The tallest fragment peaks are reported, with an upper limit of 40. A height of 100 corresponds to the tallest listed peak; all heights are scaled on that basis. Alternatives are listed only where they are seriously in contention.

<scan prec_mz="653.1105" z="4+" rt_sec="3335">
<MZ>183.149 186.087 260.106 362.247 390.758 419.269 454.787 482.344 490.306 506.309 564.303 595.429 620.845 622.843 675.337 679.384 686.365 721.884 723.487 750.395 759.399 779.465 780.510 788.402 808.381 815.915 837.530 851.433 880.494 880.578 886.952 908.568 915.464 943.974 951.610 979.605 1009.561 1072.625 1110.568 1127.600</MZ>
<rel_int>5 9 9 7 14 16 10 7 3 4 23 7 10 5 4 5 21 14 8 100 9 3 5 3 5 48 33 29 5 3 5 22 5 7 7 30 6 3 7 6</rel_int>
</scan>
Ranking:
  RVLLLGAGGAAMGAMLPLIEC(cam)RPSR | 99%
Theoretical neutral mass: 2608.4128 Da | Precursor mass error: +0.0 ppm | Explained intensity: 90% | Cleavages seen: 13 of 24 | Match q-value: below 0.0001 | Source protein: Shikimate dehydrogenase (NADP(+)) (aroE, Q0K6Y5) | Taxon: Cupriavidus necator | Neutral mass: 2608.413 Da
Ion assignments: y13++ 750.395, y14++ 815.915, b9 837.530, b11 979.605, y15++ 851.433, y9++ 564.303, b10 908.568, y11++ 686.365, b9++ 419.269, y12++ 721.884, b8++ 390.758, y10++ 620.845, b10++ 454.787, internal AMG 260.106, internal GAG 186.087, b7 723.487, b5 595.429, y18++ 943.974, y9-NH3 1110.568, b7++ 362.247, a11 951.610, b4 482.344, y9 1127.600, y17++ 915.464, y16++ 886.952, b8 780.510, y5 675.337, b11++ 490.306, a10 880.578

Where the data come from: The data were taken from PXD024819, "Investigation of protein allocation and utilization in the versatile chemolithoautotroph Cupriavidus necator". This sample is of Cupriavidus necator H16 origin. Experimental condition: strain: H16 (DSM 428); genome: GCA_000009285.2; material: whole cells; setting: chemostat steady state; medium: minimal medium, ammonium limitation (fructose carbon source); dilution rate: 0.20 per hour. The protein sample was treated with trypsin for digestion. Instrument: Q Exactive HF (fragmentation by HCD).